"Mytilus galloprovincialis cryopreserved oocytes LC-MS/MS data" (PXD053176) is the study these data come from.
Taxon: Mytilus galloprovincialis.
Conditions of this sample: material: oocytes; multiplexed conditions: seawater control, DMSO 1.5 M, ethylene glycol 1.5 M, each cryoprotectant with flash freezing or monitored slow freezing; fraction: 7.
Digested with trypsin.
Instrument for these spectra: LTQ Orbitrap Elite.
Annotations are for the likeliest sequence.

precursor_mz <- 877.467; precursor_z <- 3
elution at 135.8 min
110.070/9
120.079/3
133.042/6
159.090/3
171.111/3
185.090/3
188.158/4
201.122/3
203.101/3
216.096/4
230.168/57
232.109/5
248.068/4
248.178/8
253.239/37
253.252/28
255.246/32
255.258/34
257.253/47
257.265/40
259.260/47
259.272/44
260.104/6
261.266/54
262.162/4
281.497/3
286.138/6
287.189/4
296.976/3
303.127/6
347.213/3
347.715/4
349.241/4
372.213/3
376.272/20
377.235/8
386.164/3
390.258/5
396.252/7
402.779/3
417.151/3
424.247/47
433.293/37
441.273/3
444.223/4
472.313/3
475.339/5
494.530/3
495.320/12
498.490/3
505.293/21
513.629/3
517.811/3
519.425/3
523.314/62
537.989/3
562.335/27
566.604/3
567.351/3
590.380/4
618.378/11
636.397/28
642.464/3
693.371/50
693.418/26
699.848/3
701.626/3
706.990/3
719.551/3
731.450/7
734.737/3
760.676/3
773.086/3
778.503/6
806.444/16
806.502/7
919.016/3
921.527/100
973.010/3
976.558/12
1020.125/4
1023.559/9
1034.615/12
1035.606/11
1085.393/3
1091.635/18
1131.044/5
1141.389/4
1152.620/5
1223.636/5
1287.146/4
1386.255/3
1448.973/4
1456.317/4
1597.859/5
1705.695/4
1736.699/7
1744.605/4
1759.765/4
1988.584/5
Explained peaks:
- y1, 376.27
- y2, 433.29
- y3, 562.34
- y4, 693.37
- y7, 976.56
- b1, 287.19
- b2, 424.25
- b3, 523.31
- b3 2+, 262.16
- b4, 636.40
- b5, 693.42
- b5 2+, 347.21
- b6, 806.50
- b7, 921.53
- b8, 1034.62
- b8 2+, 517.81
- b9, 1091.64
- a2, 396.25
- a3, 495.32
- a6, 778.50
- int(GID), 286.14
- int(TNS), 303.13
- int(C[+57.0215]VAI), 444.22
- imm H, 110.07
- imm C(cam), 133.04
- tag ion, 230.17
Plausible peptides: {"[+229.1629]-GHVIGIDLGTTNSC[+57.0215]VAIMEGK[+229.1629]": "high"}
Modified residues: a TMT 6/10/11-plex tag on the N-terminus, carbamidomethylation on C14 and a TMT 6/10/11-plex tag on K21
Share of listed intensity explained: 46%
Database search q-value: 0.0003
Protein: Molecular chaperone DnaK (MGAL_10B029984, A0A8B6FW92)
Protein positions: 51-71
Residues the ladder does not order: T10-C14, V15-I17